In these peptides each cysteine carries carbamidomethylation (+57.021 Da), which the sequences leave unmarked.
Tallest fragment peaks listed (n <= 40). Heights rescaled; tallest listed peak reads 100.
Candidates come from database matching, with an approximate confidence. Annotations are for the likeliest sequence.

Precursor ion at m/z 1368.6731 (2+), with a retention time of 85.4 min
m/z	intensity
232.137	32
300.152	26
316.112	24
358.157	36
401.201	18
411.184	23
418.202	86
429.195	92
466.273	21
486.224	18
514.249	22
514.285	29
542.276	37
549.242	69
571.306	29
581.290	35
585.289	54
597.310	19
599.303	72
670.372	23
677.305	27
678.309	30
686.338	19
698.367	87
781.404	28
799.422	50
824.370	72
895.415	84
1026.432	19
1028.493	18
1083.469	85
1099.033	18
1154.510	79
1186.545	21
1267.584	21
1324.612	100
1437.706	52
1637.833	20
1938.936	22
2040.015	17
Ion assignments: y2 (232.14); b3 (300.15); ADE internal (316.11); DEL internal (358.16); a4 (401.20); b4-H2O (411.18); y4 (418.20); b4 (429.20); a5 (514.29); b5 (542.28); y5 (549.24); a6 (571.31); b6-H2O (581.29); b6 (599.30); a7 (670.37); y6 (677.31); b7 (698.37); b8-H2O (781.40); b8 (799.42); y7 (824.37); y8 (895.42); y9 (1026.43); b10 (1028.49); y10 (1083.47); y11 (1154.51); b12 (1186.55); y12 (1267.58); y13 (1324.61); y14 (1437.71); y16 (1637.83)
ID: LADELGVTNN[+0.9840]ASILGLAGMAFQMGEGR [60%]; alternatively LADELGVTNNASILGLAGMAFQMGEGR picked at isotope +1 [20%]; alternatively LADELGVTN[+0.9840]NASILGLAGMAFQMGEGR [20%]
Protein's organism: Pseudomonas phage
Measured neutral mass: 2735.332 Da

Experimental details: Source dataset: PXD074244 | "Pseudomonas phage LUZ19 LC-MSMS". Origin (species): Pseudomonas phage LUZ19. Proteomic characterisation of purified virions of the lytic Pseudomonas aeruginosa phage LUZ19, done alongside cryo-electron microscopy of the virion structure and cryo-electron tomography of its attachment to host cells. A single sample was analysed to identify the virion proteins. SDT buffer lysis (SDS, DTT, 95°C), FASP trypsin digestion; nanoLC on Acclaim PepMap C18 (100 min gradient) with Impact II QTOF, CaptiveSpray nanoBooster, data-dependent CID MS/MS. Digested with trypsin. Data acquired on impact II.